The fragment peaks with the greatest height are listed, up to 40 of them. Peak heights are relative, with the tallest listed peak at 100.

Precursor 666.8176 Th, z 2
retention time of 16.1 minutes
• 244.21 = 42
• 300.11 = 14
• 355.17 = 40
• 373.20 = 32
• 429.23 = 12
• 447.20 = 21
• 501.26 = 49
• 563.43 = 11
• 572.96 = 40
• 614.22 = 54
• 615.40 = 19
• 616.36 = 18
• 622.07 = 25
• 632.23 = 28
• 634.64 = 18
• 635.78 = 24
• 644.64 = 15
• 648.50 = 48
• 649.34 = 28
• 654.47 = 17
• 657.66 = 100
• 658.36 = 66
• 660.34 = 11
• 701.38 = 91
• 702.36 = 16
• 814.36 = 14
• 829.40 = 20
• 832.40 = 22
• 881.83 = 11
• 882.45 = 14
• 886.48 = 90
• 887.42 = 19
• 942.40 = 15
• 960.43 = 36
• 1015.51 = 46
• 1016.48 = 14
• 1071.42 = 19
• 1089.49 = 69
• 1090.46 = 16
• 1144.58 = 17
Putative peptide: TSEEGQSIQEPK (near certain)
Matched intensity: 74%
Neutral mass: 1331.621 Da
Peptide ends: one end was not made by the enzyme
Order not fixed by the main ion series: T1-S2, S7-I8, P11-K12
Fragment ions:
244.21	y2
300.11	b3-H2O
355.17	y3-H2O
373.20	y3
429.23	b4-H2O
447.20	b4
501.26	y4
572.96	y10 2+
614.22	y5 or b6-H2O
632.23	b6
657.66	precursor-H2O 2+
701.38	y6
702.36	y6 isotope
814.36	b8-H2O
829.40	y7
832.40	b8
886.48	y8
887.42	y8 isotope
942.40	b9-H2O
960.43	b9
1015.51	y9
1016.48	y9 isotope
1071.42	b10-H2O
1089.49	b10
1090.46	b10 isotope
1144.58	y10

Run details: The sample: run type: standard; material: synthetic tryptic peptide pool. Which instrument and fragmentation? Orbitrap Fusion ETD and CID. Low-resolution MS/MS; allow 0.5 m/z on fragment masses. The sample consists of synthetic peptides.